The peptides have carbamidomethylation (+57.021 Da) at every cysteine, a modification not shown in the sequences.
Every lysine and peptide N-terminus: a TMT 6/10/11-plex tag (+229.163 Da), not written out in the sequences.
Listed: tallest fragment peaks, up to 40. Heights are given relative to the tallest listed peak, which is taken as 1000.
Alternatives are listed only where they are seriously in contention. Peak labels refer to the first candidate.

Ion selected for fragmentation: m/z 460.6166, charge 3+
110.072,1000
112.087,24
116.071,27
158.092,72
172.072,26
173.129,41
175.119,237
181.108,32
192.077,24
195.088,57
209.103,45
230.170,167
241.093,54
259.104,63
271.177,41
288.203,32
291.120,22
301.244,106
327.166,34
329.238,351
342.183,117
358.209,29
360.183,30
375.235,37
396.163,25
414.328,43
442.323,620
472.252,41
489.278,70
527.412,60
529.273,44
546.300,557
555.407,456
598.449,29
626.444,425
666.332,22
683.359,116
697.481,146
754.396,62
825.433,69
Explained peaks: y1 +R (175.119) | y2 +L (288.203) | y3 +S (375.235) | y4 +N (489.278) | y5 +G (546.300) | y6 +H (683.359) | y6^2 (342.183) | y7 +A (754.396) | y8 +A (825.433) | b1 +V (329.238) | b2 +L (442.323) | b3 +I (555.407) | b4 +A (626.444) | b5 +A (697.481) | y1-17 (158.092) | y2-17 (271.177) | y3-17 (358.209) | y4-17 (472.252) | y5-17 (529.273) | y6-17 (666.332) | a1 (301.244) | a2 (414.328) | a3 (527.412) | a4 (598.449) | int. GN (172.072) | int. AH-28 (181.108) | int. HG (195.088) | int. AH (209.103) | int. GNS-18 (241.093) | int. GNS (259.104) | int. HGNS (396.163) | H immonium (110.072) | R-17 immonium (112.087) | tag ion (230.170)
Leading candidate: VLIAAHGNSLR (high)
Chemical formula: C58[13C]4H107N18[15N]O16
Monoisotopic mass: 1378.8248 Da
Precursor mass error: +2.3 ppm
Share of listed intensity explained: 97%
Cleavages seen: 10 of 10
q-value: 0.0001
Measured neutral mass: 1378.828 Da
Residues the ladder does not order: none

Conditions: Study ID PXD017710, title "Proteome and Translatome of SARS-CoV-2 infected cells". The sample is from Homo sapiens. The proteins had been digested by trypsin. The spectra come from Q Exactive HF, and fragmentation was by HCD.